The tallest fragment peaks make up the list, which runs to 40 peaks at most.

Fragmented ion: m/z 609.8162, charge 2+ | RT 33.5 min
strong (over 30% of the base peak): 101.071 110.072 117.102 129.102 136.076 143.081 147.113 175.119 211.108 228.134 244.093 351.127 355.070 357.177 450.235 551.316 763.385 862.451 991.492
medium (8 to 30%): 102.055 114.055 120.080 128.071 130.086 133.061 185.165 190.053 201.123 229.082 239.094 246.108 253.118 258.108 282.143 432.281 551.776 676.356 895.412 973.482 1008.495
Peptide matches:
- VQEVSEDTALK, probability 99%
Modifications: none
Elemental formula: C51H87N13O21
Theoretical neutral mass: 1217.6139 Da
Precursor error: +3.2 ppm
Share of listed intensity explained: 41%
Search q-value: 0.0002
Taxon: Drosophila melanogaster
Neutral mass: 1217.618 Da
Order taken from the database: V1-Q2, E6-D7, T8-L10
Peak identities: 101.071 (imm(Q)); 102.055 (imm(E)); 129.102 (y1-H2O); 130.086 (y1-NH3); 147.113 (y1); 211.108 (b2-NH3); 228.134 (b2); 357.177 (b3); 432.281 (y4); 676.356 (y6); 763.385 (y7); 862.451 (y8); 973.482 (y9-H2O); 991.492 (y9)

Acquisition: Species of origin: Drosophila melanogaster. Protease for the digest: trypsin. Peptides were fragmented with HCD and the spectra were recorded on Q Exactive.